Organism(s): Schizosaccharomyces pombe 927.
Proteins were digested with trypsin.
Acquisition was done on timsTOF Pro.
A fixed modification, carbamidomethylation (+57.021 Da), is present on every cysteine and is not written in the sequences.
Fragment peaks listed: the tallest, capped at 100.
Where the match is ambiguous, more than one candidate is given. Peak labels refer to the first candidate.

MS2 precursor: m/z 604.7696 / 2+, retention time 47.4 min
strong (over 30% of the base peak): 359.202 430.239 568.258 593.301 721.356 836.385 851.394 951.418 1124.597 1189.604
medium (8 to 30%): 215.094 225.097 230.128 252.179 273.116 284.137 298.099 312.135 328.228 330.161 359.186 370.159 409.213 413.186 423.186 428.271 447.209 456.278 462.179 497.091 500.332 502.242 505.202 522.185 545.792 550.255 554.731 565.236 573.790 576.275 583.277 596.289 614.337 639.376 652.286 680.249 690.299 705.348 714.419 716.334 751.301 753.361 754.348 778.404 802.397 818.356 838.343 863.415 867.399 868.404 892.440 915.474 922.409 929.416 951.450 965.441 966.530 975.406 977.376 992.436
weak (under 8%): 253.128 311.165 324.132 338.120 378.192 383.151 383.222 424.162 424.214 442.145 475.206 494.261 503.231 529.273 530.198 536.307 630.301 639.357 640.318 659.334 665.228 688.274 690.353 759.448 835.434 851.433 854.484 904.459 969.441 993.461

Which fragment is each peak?
359.20 y(3)
430.24 y(4)
593.30 y(5)
721.36 y(6)
836.39 y(7)
951.42 y(8)
576.28 y(5)-NH3
230.13 a(2)

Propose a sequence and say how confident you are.
AWDDQYASPR (99%)

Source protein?
Transport protein particle subunit trs85-2 (trs85-2, O74748), residues 345 to 354.